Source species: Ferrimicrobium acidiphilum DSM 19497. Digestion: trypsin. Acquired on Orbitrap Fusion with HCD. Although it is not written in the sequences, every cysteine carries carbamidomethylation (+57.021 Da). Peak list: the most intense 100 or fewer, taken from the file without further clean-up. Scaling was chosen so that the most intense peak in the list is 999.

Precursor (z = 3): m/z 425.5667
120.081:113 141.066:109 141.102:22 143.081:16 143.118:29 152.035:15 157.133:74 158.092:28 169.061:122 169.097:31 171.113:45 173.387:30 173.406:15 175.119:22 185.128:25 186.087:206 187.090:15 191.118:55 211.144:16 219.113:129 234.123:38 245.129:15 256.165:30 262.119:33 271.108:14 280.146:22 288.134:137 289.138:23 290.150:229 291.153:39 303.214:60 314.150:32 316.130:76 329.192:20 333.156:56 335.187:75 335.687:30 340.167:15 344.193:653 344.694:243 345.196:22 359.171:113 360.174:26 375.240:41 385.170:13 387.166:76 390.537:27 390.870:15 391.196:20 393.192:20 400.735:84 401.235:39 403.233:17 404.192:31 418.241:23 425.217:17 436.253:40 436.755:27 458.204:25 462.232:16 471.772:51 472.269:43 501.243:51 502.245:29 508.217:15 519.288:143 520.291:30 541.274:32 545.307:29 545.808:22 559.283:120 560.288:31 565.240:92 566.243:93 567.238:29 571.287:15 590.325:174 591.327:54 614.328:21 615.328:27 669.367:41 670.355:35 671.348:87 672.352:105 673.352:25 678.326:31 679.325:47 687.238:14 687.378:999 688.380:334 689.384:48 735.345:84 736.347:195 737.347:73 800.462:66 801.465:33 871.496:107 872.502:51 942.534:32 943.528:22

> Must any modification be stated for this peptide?
No, there is none to report.

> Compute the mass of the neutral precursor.
1273.678 Da, where the mass equals 3 times (m/z − 1.00728).

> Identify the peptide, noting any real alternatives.
ANFAALPATDRK (prob. 0.99)

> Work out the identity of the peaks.
* 303.214 = y2
* 418.241 = y3
* 519.288 = y4
* 590.325 = y5
* 687.378 = y6
* 344.193 = y6++
* 800.462 = y7
* 400.735 = y7++
* 871.496 = y8
* 436.253 = y8++
* 942.534 = y9
* 471.772 = y9++
* 545.307 = y10++
* 186.087 = b2
* 333.156 = b3
* 404.192 = b4
* 669.367 = y6-H2O
* 670.355 = y6-NH3
* 335.187 = y6-H2O++
* 169.061 = b2-NH3
* 316.130 = b3-NH3
* 387.166 = b4-NH3
* 458.204 = b5-NH3
* 571.287 = b6-NH3
* 158.092 = a2
* 141.102 = internal PA-CO
* 143.081 = internal AA
* 157.133 = internal AL-CO
* 169.097 = internal PA
* 185.128 = internal AL
* 191.118 = internal FA-CO
* 211.144 = internal LP
* 219.113 = internal FA
* 234.123 = internal NF-CO
* 256.165 = internal AAL
* 262.119 = internal NF
* 290.150 = internal FAA
* 385.170 = internal PATD
* 403.233 = internal FAAL
* 541.274 = internal PATDR
* 120.081 = immonium F
* 187.090 = b2 isotope
* 291.153 = internal FAA isotope
* 335.687 = y6-H2O++ isotope
* 344.694 = y6++ isotope
* 345.196 = y6++ 2nd isotope
* 401.235 = y7++ isotope
* 436.755 = y8++ isotope
* 472.269 = y9++ isotope
* 520.291 = y4 isotope
* 545.808 = y10++ isotope
* 591.327 = y5 isotope
* 688.380 = y6 isotope
* 689.384 = y6 2nd isotope
* 801.465 = y7 isotope
* 872.502 = y8 isotope
Likely co-fragmented peptide: IGLGDAM(ox)R [z=2] - b2 171.113, y1 175.119, y3 393.192, y4 508.217, y5 565.240, y6 678.326, y7 735.345